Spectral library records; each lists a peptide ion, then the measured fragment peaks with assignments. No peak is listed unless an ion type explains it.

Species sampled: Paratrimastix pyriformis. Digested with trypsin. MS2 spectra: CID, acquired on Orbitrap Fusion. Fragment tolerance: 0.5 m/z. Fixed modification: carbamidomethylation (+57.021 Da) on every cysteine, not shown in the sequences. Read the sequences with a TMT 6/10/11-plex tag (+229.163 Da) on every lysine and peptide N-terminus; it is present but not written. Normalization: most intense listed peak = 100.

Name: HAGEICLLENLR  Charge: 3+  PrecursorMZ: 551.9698
312.76=20(b4(2+)) 367.27=4(b1) 369.31=34(b5(2+)) 379.29=5(y6(2+)) 402.26=15(y3) 449.37=100(b6(2+))
459.28=23(y7(2+)) 495.23=6(b3) 505.84=96(b7(2+)) 515.77=13(y8(2+)) 531.24=61(y4) 532.30=6(y4+i)
545.96=5(precursor-H2O(3+)) 562.38=13(b8(2+)) 624.43=29(b4) 626.86=25(b9(2+)) 644.36=71(y5) 645.49=7(y5+i)
683.90=11(b10(2+)) 737.39=24(b5) 740.49=13(b11(2+) or y6-NH3) 757.47=43(y6) 758.62=6(y6+i) 897.52=8(b6)
917.64=31(y7) 1010.67=4(b7)
Match confidence: confident

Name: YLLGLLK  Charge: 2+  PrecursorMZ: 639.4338
365.20=17(a1) 376.28=53(y1) 393.22=58(b1) 394.07=6(b1+i) 478.39=10(a2) 489.32=47(y2)
490.37=5(y2+i) 506.30=81(b2) 507.16=7(b2+i) 591.43=10(a3) 602.35=19(y3) 619.39=69(b3)
620.42=11(b3+i) 630.34=27(precursor-H2O(2+)) 659.40=100(y4) 660.49=7(y4+i) 676.35=25(b4) 761.41=7(a5)
772.52=71(y5) 789.42=46(b5) 790.52=5(b5+i) 885.65=68(y6) 902.58=37(b6)
Match confidence: confident

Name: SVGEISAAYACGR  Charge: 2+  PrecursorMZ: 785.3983
317.27=35(b1) 375.11=13(y3-NH3) 388.26=16(a2) 416.30=27(b2) 428.20=19(y8(2+)) 463.19=13(y4)
602.31=100(b4) 626.21=20(y5) 697.32=21(y6) 715.38=45(b5) 768.35=21(y7) 776.37=79(precursor-H2O(2+))
802.40=21(b6) 855.40=84(y8) 873.52=28(b7) 944.58=68(b8) 968.49=71(y9) 969.68=35(y9+i)
1097.59=20(y10) 1098.75=14(y10+i) 1107.70=41(b9) 1154.70=89(y11) 1178.72=31(b10) 1253.68=51(y12)
Match confidence: confident